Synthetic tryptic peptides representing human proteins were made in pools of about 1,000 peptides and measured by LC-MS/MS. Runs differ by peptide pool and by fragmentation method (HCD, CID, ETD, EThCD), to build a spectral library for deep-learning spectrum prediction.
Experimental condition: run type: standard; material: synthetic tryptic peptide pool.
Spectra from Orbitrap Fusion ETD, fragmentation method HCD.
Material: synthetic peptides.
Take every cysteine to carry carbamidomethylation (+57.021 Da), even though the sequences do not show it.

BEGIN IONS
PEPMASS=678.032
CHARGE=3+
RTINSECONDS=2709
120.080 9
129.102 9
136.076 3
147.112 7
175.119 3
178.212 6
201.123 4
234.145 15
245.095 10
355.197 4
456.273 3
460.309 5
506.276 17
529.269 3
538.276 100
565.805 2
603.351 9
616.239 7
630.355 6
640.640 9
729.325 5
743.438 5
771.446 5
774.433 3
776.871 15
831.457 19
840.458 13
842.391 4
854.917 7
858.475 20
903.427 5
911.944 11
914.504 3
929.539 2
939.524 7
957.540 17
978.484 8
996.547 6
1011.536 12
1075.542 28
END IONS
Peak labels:
mz,ion
147.112,y1 +K
234.145,y2 +S
460.309,y4 +LI
774.433,y7 +AQD
831.457,y8 +G
978.484,y9 +M(ox)
1075.542,y10 +P
538.276,y10^2+
603.351,b5
771.446,b7 +PA
858.475,b8 +S
957.540,b9 +V
129.102,y1-18
914.504,y9-64
1011.536,y10-64
506.276,y10-64^2+
529.269,y10-18^2+
840.458,b8-18
939.524,b9-18
743.438,a7
929.539,a9
201.123,int. IS
245.095,int. PM(ox)
355.197,int. PASV
616.239,int. PM(ox)GAQD
120.080,Imm-F
Proposed peptide: VDLKFPASVPM(ox)GAQDLISK
How sure: secure
Other possibilities: none close
Modifications: oxidation on M11
Theoretical neutral mass: 2031.0711 Da
Share of listed intensity explained: 80%
Measured neutral mass: 2031.074 Da